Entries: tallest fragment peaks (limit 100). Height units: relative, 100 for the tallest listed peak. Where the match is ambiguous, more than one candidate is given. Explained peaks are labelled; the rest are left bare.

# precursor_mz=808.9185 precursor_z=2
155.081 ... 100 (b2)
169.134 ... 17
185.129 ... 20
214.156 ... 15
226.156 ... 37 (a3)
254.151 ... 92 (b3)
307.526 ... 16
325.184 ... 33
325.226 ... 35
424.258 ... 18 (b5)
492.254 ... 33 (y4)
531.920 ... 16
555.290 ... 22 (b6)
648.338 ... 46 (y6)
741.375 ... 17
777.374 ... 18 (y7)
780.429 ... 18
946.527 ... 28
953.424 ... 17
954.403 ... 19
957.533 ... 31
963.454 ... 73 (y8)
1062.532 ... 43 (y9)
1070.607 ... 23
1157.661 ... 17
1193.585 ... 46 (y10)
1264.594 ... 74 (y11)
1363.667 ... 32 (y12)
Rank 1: GPVVAMVWEGVDMVK, probability 0.99
Calculated mass: 1615.8102 Da; Explained intensity: 66%; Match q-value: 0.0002; Precursor neutral mass: 1615.822 Da

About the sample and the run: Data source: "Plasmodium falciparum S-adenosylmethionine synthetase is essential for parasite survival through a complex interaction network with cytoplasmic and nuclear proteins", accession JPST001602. Proteolytic enzyme: trypsin. Fragmentation type: HCD.